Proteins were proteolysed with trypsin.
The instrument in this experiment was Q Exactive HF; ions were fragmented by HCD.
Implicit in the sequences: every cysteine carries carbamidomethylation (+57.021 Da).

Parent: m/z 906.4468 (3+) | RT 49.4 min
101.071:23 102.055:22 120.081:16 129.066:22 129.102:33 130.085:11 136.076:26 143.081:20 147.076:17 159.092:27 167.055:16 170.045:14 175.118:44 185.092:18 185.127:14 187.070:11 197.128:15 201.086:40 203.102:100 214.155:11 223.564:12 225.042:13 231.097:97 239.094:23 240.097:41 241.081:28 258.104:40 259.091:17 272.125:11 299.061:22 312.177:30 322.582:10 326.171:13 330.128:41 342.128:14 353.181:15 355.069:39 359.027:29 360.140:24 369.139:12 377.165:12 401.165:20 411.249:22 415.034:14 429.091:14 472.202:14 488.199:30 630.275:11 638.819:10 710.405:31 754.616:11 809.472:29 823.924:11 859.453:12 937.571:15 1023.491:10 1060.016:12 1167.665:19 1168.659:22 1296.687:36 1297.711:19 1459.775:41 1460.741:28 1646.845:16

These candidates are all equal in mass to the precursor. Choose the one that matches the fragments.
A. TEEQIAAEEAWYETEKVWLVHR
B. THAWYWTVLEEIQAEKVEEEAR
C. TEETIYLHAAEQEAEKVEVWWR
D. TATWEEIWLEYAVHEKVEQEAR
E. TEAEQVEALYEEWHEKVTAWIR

A = TEEQIAAEEAWYETEKVWLVHR.

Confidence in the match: almost certain, 99%
Interpreted peaks:
Q immonium 101.071
E immonium 102.055
Y immonium 136.076
W immonium 159.092
y1 175.118
a2 203.102
b2 231.097
int. AAE 272.125
y2 312.177
int. AEE 330.128
b3-H2O 342.128
b3 360.140
int. AAEE 401.165
y3 411.249
b4 488.199
y5 710.405
y6 809.472
y7 937.571
y16++ 1023.491
y9 1167.665
y9 13C 1168.659
y10 1296.687
y11 1459.775